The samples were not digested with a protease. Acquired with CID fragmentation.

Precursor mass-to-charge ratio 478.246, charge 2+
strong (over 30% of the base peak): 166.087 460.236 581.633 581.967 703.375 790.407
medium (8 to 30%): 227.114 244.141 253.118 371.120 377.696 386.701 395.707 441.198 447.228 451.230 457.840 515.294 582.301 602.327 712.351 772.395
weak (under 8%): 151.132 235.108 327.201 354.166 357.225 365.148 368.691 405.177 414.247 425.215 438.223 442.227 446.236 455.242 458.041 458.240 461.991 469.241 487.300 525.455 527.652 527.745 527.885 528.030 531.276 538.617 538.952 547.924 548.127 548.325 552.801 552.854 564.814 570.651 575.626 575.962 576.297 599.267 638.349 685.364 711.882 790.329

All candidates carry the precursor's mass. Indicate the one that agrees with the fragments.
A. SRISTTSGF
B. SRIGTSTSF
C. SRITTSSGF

The answer is B, SRIGTSTSF. b and y ions with a match: 7 for A, 14 for B and 7 for C.

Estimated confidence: firm
Peaks accounted for: 166.087 is y1+ | 227.114 is b2-NH3+ | 235.108 is y2-H2O+ | 244.141 is b2+ | 253.118 is y2+ | 354.166 is y3+ | 357.225 is b3+ | 386.701 is b8-H2O++ | 395.707 is b8++ | 414.247 is b4+ | 441.198 is y4+ | 469.241 is parent-H2O++ | 487.300 is a5+ | 515.294 is b5+ | 599.267 is y6+ | 602.327 is b6+ | 685.364 is b7-H2O+ | 703.375 is b7+ | 712.351 is y7+ | 772.395 is b8-H2O+ | 790.407 is b8+